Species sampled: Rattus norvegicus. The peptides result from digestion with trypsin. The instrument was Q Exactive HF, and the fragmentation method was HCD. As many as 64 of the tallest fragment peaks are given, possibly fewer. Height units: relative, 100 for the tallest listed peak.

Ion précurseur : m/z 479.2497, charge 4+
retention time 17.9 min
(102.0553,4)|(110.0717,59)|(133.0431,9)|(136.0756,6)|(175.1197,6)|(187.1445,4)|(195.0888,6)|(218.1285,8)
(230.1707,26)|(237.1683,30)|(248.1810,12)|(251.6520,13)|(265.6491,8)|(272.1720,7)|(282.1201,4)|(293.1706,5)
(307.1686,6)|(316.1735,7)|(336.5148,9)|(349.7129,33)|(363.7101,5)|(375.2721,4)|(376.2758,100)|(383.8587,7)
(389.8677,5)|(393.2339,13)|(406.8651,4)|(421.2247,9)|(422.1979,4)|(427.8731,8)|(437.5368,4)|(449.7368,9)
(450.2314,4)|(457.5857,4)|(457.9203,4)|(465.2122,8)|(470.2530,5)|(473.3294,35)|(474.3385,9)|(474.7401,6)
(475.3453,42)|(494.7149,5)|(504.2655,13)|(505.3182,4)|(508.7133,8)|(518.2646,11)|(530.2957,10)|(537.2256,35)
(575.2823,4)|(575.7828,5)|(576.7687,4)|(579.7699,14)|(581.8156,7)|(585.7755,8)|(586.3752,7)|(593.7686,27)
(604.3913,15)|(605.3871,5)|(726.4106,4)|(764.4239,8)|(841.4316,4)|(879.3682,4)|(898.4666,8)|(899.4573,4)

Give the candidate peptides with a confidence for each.
[+229.1629]-C[+57.0215]NC[+57.0215]QSHGIPASPK[+229.1629] (99%)

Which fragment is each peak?
110.0717: imm(H)
133.0431: imm(C(cam))
195.0888: int(HG)
230.1707: intact tag
237.1683: y2^2
272.1720: y3-NH3^2
282.1201: int(SHG)
376.2758: y1
473.3294: y2
474.7401: p-H2O^4
508.7133: b6^2
537.2256: b7^2
593.7686: b8^2
879.3682: b5